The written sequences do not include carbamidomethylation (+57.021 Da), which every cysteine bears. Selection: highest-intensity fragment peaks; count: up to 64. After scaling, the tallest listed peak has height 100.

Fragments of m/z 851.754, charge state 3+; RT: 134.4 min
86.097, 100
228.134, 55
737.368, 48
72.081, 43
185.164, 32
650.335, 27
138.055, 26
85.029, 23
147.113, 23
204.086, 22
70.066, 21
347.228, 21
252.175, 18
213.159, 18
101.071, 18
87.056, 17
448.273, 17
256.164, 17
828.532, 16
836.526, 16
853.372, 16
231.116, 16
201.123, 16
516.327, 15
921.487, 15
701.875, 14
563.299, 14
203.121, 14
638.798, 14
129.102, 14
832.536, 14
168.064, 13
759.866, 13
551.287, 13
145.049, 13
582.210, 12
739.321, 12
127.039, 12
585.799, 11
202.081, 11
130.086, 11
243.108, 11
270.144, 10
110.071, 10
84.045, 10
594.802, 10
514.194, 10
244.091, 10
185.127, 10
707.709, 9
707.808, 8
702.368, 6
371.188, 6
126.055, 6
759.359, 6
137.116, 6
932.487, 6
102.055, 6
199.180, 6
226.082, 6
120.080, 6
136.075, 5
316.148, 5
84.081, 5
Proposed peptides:
  VLFRPSDTANSSNQDALSSN(+0.98)TSLK (99%)
Modified residues: deamidation on N20 | Calculated monoisotopic mass: 2552.2354 Da | Explained intensity: 55% | Protein: ER membrane protein complex subunit 5 (MMGT1, Q8N4V1) | Taxon: Homo sapiens | Precursor neutral mass: 2552.240 Da | Order not shown by the fragments: V1-L2, F3-R4, P5-N10, S12-Q14, A16-L17, S22-L23
Identified fragments:
m/z 70.066: P immonium
m/z 72.081: V immonium
m/z 84.045: Q-NH3 immonium
m/z 84.081: K-NH3 immonium
m/z 86.097: L/I immonium
m/z 87.056: N immonium
m/z 101.071: Q immonium
m/z 120.080: F immonium
m/z 129.102: y1-H2O
m/z 130.086: y1-NH3
m/z 147.113: y1
m/z 185.127: int. AL
m/z 185.164: a2
m/z 201.123: int. LS
m/z 202.081: int. NS
m/z 213.159: b2
m/z 243.108: int. NQ
m/z 244.091: int. QD
m/z 347.228: y3
m/z 448.273: y4
m/z 516.327: b4
m/z 551.287: b10^2+
m/z 563.299: y5
m/z 585.799: b11-H2O^2+
m/z 594.802: b11^2+
m/z 650.335: y6
m/z 737.368: y7
m/z 759.359: b14^2+
m/z 921.487: y9

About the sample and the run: Material from Homo sapiens was analysed. Experimental condition: strain: U2OS; material: cells; method: SILAC labelling, Q Exactive. The proteins had been digested by trypsin. For these spectra the fragmentation method was HCD.